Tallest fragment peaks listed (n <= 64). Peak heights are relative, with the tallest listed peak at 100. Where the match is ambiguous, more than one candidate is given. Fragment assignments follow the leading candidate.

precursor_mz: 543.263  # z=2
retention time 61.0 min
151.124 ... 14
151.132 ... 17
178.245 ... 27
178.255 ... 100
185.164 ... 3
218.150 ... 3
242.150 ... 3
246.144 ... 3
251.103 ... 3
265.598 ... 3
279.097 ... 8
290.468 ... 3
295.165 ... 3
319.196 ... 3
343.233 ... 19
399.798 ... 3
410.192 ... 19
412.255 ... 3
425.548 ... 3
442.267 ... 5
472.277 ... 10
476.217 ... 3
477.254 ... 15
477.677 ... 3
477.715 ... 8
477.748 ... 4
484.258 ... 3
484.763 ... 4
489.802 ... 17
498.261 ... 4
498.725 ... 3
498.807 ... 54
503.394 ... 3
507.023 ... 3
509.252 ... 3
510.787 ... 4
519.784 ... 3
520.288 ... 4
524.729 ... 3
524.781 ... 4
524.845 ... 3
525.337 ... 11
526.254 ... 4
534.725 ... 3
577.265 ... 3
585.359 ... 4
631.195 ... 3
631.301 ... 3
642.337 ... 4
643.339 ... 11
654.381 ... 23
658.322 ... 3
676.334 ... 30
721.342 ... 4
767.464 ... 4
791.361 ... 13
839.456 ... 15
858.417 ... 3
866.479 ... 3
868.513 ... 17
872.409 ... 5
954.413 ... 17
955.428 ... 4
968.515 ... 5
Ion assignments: y2+ +YL (295.165), y3+ +D (410.192), b4+ (476.217), b5+ +T (577.265), b6+ +V (676.334), b7+ +D (791.361), y6-NH3+ (721.342), b6-H2O+ (658.322)
Peptide: SLM(+15.99)QTVDYL
Confidence: 99%
Mods: oxidation on M3
Intensity explained: 13%
Bond coverage: 4 of 8
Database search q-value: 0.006
Organism: Homo sapiens
Residues the ladder does not order: S1-Q4, Y8-L9

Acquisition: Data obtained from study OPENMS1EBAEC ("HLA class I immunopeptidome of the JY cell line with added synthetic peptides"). The sample is from Homo sapiens. These are peptides measured without any protease digest. Fragmentation was done with CID.